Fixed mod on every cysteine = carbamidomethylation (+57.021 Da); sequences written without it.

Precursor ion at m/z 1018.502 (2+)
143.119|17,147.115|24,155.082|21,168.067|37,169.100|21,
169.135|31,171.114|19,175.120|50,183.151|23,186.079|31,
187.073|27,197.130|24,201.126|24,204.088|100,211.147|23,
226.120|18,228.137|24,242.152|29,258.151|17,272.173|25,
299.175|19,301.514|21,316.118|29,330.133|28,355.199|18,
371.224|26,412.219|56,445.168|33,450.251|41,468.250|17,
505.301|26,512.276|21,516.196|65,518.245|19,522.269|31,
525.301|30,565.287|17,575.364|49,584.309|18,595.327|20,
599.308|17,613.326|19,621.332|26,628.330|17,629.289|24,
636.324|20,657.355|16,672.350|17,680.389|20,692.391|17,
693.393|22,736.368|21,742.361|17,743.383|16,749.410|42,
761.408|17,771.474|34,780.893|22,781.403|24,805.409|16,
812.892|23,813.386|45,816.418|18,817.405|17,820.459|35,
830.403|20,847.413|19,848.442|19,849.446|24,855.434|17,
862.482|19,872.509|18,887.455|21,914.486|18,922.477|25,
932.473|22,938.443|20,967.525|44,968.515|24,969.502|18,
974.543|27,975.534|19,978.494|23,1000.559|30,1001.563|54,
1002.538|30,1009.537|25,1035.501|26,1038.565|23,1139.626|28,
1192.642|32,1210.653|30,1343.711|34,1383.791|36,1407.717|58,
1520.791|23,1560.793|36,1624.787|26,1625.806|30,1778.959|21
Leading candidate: DAEEAISQTIDT[+27.9949]IVDM[+15.9949]IK
P(correct): 0.35
Neutral mass: 2034.989 Da
Assignments: 147.115 y1, 187.073 b2, 316.118 b3, 445.168 b4, 516.196 b5, 522.269 y4, 621.332 y5, 629.289 b6, 978.494 y8, 1192.642 y10, 1343.711 y12-CH4SO, 1407.717 y12, 1520.791 y13

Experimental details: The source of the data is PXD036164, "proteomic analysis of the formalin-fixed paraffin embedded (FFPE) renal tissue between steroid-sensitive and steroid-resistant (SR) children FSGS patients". Sampled organism(s): Homo sapiens. The sample: material: kidney biopsy, formalin-fixed paraffin-embedded; clinical group: focal segmental glomerulosclerosis (children). Enzyme: trypsin. Spectra from Q Exactive HF, fragmentation method HCD.